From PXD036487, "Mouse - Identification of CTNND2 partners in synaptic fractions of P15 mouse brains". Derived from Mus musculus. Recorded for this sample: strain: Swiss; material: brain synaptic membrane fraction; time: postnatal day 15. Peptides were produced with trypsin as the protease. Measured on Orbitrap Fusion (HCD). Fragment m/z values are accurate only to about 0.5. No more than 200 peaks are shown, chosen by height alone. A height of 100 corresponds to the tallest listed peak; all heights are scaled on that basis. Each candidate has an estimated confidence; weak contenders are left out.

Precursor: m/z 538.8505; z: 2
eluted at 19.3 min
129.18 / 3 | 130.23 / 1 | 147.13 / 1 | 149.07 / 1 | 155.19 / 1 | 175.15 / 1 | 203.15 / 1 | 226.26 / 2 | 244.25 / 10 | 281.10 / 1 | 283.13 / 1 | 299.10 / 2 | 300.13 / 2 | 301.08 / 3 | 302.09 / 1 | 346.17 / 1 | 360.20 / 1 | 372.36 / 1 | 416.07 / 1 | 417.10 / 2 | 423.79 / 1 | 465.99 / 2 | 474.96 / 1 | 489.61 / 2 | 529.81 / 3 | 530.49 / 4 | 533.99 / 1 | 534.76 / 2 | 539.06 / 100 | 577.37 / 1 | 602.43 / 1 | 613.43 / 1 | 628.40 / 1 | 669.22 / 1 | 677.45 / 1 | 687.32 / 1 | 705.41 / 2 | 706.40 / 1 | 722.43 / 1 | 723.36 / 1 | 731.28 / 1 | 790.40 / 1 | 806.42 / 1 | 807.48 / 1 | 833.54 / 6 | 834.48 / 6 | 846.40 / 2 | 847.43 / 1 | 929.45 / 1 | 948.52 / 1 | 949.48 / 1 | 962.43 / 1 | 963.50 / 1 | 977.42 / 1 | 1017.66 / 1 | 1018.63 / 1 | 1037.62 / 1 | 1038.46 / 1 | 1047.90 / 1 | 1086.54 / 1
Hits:
* RLPPIQKPK, almost certain
Formula: C50H89N15O11
Theoretical neutral mass: 1075.6866 Da
Precursor mass error: -0.1 ppm
Cleavages seen: 5 of 8
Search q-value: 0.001
Neutral mass: 1075.686 Da
Residues whose order the peaks leave open: R1-P4
Assigned peaks:
a1 129.18
y1 147.13
y2-H2O 226.26
y2 244.25
y3 372.36
b8++ 465.99
precursor-H2O++ 529.81
b5 577.37
y5 613.43
a6 677.45
b6-H2O 687.32
b6 705.41
b6 isotope 706.40
y7-NH3 790.40
b7 833.54